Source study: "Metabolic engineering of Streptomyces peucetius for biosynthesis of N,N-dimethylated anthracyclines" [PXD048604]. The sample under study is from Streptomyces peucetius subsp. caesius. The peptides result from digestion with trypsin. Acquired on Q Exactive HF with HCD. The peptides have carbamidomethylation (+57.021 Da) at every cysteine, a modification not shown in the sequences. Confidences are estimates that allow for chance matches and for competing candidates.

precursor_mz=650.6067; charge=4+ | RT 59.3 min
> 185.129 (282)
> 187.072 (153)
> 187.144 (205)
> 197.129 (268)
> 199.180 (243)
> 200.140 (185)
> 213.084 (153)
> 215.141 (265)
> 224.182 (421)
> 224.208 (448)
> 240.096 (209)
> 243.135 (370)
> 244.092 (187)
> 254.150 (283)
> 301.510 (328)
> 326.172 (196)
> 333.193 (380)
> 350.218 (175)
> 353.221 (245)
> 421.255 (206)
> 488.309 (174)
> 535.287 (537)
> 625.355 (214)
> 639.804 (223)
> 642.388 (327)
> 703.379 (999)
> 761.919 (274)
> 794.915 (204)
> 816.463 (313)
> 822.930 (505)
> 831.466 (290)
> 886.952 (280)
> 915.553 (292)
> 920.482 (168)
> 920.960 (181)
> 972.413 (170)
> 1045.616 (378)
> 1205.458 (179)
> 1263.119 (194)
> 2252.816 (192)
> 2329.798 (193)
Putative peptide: LASVLETLGAGGGEGEITKLPAPSGFK (0.90)
Bonds covered: 5 of 26
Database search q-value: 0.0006
Order not shown by the fragments: L1-A2, S3-A10, G11-K19, P21-A22, P23-K27
Ions assigned: 703.379 [y7], 535.287 [y5], 822.930 [y17++], 333.193 [y3-H2O], 816.463 [y8], 254.150 [b3-H2O], 185.129 [b2], 353.221 [b4-H2O], 244.092 [internal-GGE]